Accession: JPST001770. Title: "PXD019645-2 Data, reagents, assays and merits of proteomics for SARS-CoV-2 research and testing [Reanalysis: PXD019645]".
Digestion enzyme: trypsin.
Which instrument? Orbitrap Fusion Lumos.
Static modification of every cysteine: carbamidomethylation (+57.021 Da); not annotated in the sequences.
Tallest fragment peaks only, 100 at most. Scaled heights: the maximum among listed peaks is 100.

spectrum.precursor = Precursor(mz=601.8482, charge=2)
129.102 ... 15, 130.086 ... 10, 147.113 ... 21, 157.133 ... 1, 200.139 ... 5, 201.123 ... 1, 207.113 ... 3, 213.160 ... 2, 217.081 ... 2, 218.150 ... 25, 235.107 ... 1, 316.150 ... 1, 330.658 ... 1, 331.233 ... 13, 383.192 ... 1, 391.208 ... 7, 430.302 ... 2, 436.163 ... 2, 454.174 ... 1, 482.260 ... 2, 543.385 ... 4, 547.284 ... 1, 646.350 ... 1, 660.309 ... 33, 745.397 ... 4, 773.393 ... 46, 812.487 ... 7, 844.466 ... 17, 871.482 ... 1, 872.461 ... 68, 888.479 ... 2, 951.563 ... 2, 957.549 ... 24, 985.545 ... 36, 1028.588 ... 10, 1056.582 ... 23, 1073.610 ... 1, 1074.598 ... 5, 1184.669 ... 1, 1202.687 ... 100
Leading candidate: SFRPGDIVLAK - 99%
Elemental formula: C55H91N15O15
Monoisotopic mass: 1201.6819 Da
Precursor mass error: -0.1 ppm
Precursor neutral mass: 1201.682 Da
Order taken from the database: S1-F2, P4-D6
Ions assigned:
129.102  y1-H2O+
130.086  y1-NH3+
147.113  y1+
200.139  y2-H2O+
201.123  y2-NH3+
207.113  a2+
213.160  internal IV
218.150  y2+
235.107  b2+
330.658  b6++
331.233  y3+
383.192  internal PGDI
391.208  b3+
430.302  y4+
482.260  internal PGDIV
543.385  y5+
660.309  b6+
745.397  a7+
773.393  b7+
812.487  y8+
844.466  a8+
872.461  b8+
951.563  y9-NH3+
957.549  a9+
985.545  b9+
1028.588  a10+
1056.582  b10+
1202.687  parent+
Further peaks fit a co-eluting peptide: SEVLEVSVEGR, charge 2, m/z 602.31; its peaks: b2+ 217.081, b3+ 316.150, y5+ 547.284, y6+ 646.350, y8+ 888.479